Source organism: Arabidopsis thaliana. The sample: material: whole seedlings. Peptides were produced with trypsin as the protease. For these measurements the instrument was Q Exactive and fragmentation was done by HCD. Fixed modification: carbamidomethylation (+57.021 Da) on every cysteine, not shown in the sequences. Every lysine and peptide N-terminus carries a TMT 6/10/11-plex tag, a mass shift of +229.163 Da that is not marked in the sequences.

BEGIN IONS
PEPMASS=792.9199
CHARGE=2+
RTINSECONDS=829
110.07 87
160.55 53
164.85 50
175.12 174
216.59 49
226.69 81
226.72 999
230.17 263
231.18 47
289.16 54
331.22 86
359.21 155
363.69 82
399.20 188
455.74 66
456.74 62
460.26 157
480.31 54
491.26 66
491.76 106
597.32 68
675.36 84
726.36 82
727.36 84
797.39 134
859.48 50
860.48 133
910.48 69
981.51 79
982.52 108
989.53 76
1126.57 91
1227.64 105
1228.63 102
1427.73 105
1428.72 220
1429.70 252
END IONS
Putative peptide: ETHEAIAIAMNR (very strong)
Mods: only the fixed ones | Calculated monoisotopic mass: 1583.8293 Da | Precursor mass error: -2.5 ppm | Explained intensity: 36% | Bonds covered: 9 of 11 | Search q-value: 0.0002
Fragment assignments:
  230.17 cleaved tag
  175.12 y1
  460.26 b2
  359.21 b1
  797.39 b5
  110.07 Imm-H
  331.22 a1
  675.36 y6
  726.36 b4
  981.51 b7
  910.48 b6
  597.32 b3
  455.74 b6^2
  491.26 b7^2
  289.16 y2
  859.48 y8
  231.18 cleaved tag isotope